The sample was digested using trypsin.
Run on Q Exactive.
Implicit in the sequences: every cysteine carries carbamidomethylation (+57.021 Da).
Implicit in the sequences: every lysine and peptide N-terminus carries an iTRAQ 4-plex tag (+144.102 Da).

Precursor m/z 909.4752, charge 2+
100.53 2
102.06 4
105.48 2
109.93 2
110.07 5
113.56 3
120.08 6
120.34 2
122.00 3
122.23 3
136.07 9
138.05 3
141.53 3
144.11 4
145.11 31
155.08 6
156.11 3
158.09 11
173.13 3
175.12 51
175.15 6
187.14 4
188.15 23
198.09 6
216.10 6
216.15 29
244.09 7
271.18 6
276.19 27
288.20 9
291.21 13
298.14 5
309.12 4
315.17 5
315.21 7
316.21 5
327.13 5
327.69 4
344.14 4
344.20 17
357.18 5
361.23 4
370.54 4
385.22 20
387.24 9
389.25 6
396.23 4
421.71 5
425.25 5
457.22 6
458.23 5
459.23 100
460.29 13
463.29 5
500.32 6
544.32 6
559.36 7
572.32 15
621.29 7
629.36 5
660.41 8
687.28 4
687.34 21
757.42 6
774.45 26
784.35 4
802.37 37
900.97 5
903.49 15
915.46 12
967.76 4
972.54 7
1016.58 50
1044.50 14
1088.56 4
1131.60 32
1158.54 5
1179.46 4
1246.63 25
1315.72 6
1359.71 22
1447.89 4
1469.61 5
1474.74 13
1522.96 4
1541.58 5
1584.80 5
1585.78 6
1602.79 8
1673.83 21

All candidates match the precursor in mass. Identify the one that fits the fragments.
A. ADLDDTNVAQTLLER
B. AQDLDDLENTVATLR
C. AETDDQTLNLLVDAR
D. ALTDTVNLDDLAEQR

AQDLDDLENTVATLR, labeled B. Matched b and y ions: 3 for A, 23 for B, 3 for C and 4 for D.

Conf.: confident, 99%
Fragment annotation: imm. E = 102.06 | tag ion = 145.11 | y(1)-NH3 = 158.09 | y(1) = 175.12 | a(1) = 188.15 | NT-H2O internal = 198.09 | NT internal = 216.10 | b(1) = 216.15 | QD internal = 244.09 | y(2)-NH3 = 271.18 | y(2) = 288.20 | NTV internal = 315.17 | a(2) = 316.21 | DLD internal = 344.14 | b(2) = 344.20 | QDL internal = 357.18 | y(3) = 389.25 | b(3) = 459.23 | y(4) = 460.29 | a(4) = 544.32 | y(5) = 559.36 | b(4) = 572.32 | y(6) = 660.41 | b(5) = 687.34 | y(7)-NH3 = 757.42 | y(7) = 774.45 | b(6) = 802.37 | y(8) = 903.49 | b(7) = 915.46 | y(9) = 1016.58 | b(8) = 1044.50 | y(10) = 1131.60 | b(9) = 1158.54 | y(11) = 1246.63 | y(12) = 1359.71 | y(13) = 1474.74 | y(14)-H2O = 1584.80 | y(14)-NH3 = 1585.78 | y(14) = 1602.79